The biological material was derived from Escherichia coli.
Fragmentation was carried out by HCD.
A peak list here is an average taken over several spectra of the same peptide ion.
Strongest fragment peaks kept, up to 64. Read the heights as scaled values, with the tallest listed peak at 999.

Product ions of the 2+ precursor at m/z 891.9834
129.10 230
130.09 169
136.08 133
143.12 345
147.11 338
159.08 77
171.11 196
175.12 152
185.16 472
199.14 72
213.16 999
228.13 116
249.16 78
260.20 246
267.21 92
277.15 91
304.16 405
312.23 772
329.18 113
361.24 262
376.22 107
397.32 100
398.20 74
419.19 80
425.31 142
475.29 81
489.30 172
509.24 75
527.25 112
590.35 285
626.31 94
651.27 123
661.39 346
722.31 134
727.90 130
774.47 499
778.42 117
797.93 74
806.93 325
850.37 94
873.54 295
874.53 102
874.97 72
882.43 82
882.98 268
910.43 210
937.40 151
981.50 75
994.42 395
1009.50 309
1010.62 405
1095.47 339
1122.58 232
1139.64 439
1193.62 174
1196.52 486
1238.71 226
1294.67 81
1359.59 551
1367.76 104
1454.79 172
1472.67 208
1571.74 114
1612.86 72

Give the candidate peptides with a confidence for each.
GIGTSEVEHVLATQTLK (confidence 99%)

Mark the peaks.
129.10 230 y1-H2O
130.09 169 y1-NH3
136.08 133 none
143.12 345 a2
147.11 338 y1
159.08 77 internal GT
171.11 196 b2
175.12 152 none
185.16 472 internal VL-CO
199.14 72 none
213.16 999 internal VL
228.13 116 b3
249.16 78 none
260.20 246 y2
267.21 92 none
277.15 91 none
304.16 405 none
312.23 772 none
329.18 113 b4
361.24 262 y3
376.22 107 none
397.32 100 none
398.20 74 b5-H2O
419.19 80 none
425.31 142 none
475.29 81 none
489.30 172 y4
509.24 75 none
527.25 112 b6-H2O
590.35 285 y5
626.31 94 b7-H2O
651.27 123 none
661.39 346 y6
722.31 134 none
727.90 130 y13++
774.47 499 y7
778.42 117 y14++
797.93 74 y15-H2O++
806.93 325 y15++
850.37 94 none
873.54 295 y8
874.53 102 none
874.97 72 none
882.43 82 a9
882.98 268 precursor-H2O++
910.43 210 b9
937.40 151 none
981.50 75 a10
994.42 395 none
1009.50 309 b10
1010.62 405 none
1095.47 339 none
1122.58 232 b11
1139.64 439 y10
1193.62 174 b12
1196.52 486 none
1238.71 226 y11
1294.67 81 b13
1359.59 551 none
1367.76 104 y12
1454.79 172 y13
1472.67 208 none
1571.74 114 none
1612.86 72 y15

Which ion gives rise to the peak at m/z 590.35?
m/z 590.35 corresponds to y5, i.e. the last 5 residues (TQTLK), charge 1+.